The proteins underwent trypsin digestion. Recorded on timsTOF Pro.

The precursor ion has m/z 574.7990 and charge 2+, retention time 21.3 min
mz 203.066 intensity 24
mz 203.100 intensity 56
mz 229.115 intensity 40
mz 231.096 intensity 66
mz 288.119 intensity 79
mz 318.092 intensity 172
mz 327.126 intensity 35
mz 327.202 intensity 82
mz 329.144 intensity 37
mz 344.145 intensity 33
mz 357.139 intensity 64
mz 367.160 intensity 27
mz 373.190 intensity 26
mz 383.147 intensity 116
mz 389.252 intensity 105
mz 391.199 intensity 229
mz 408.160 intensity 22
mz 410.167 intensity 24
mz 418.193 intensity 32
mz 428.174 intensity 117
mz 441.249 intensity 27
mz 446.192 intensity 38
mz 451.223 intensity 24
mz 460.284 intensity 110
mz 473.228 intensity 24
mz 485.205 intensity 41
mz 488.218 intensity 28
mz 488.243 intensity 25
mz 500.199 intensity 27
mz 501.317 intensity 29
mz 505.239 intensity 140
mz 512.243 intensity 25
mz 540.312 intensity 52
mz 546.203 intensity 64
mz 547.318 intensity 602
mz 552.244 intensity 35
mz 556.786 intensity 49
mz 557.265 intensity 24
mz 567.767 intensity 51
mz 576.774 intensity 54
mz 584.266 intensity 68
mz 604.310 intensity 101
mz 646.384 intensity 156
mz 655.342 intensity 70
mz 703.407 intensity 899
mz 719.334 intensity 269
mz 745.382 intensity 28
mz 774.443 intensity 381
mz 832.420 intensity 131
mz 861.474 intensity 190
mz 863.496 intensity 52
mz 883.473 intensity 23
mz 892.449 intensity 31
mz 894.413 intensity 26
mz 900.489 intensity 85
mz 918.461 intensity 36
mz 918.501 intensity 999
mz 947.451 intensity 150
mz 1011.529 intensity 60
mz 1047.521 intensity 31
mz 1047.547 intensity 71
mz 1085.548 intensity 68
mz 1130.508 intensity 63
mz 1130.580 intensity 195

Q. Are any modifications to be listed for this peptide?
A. Nope.

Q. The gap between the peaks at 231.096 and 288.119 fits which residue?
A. The gap amounts to 57.023; the matching residue is glycine (G) at residue mass 57.021.

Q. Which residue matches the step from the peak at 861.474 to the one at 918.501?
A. Taking the difference yields 57.027, in agreement with glycine (G), residue mass 57.021.

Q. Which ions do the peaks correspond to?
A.
a2: 203.100
b2: 231.096
b3: 288.119
b4-H2O: 357.139
y3: 389.252
a5: 418.193
b5-H2O: 428.174
b5: 446.192
y4: 460.284
b6-H2O: 485.205
y5: 547.318
b7-H2O: 584.266
y6: 646.384
y7: 703.407
y8: 774.443
y9: 861.474
y10-H2O: 900.489
y10: 918.501
y11: 1047.547

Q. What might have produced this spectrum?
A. TEGSAGVSATLR (very strong)
Likely interfering peptide: SDDLDVNPM(+15.99)K (2+), giving b2 203.066, b3 318.092, y3 391.199, y4 505.239, b5 546.203, y5 604.310, y6 719.334, y7 832.420, y8 947.451